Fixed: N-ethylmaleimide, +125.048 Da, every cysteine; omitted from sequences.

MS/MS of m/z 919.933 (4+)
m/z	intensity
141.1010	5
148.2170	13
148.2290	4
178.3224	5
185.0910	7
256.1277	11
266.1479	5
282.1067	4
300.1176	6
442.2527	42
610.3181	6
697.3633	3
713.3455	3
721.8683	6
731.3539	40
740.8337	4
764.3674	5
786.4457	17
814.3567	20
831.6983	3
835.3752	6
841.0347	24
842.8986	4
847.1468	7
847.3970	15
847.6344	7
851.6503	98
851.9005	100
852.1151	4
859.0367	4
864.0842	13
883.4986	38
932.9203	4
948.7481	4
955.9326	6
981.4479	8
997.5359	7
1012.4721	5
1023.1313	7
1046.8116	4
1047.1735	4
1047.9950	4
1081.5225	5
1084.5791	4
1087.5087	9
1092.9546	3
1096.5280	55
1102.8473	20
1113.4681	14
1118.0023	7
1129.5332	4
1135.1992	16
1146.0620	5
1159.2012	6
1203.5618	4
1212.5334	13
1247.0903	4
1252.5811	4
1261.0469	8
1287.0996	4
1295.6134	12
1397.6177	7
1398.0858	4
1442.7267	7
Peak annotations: 786.45 [y_7], 883.50 [y_8 +P], 442.25 [y_8++], 997.54 [y_9 +N], 1084.58 [y_10 +S], 1442.73 [y_14], 721.87 [y_14++], 955.93 [y_18++], 1012.47 [y_19++ +L], 1048.00 [y_20++ +A], 1096.53 [y_21++ +P], 1146.06 [y_22++ +V], 1203.56 [y_23++ +D], 1247.09 [y_24++ +S], 1295.61 [y_25++ +P], 851.65 [y_34++++], 610.32 [b_7], 697.36 [b_8 +S], 1087.51 [b_12], 713.35 [y_14-NH3++], 1287.10 [y_25-NH3++], 185.09 [b_2-H2O], 256.13 [b_3-H2O], 266.15 [internal-APP], 282.11 [internal-SDP-H2O], 300.12 [internal-SDP], 851.90 [y_34++++ M+1]
Peptide candidates:
#1 TTAPPAASTSSDPSDVPALTLSEPSSSSNPPQVSLSR and a calcium ion in place of two protons (+37.947 Da), position not fixed by the fragments (40%)

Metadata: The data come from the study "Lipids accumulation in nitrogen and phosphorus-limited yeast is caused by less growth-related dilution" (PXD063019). Species in the dataset: Yarrowia lipolytica and Rhodotorula toruloides. Sample conditions: strain: IFO0880; material: cells; method: label-free data-dependent acquisition, Orbitrap Fusion Lumos. Proteolysis: trypsin. Precursor fragmentation: HCD.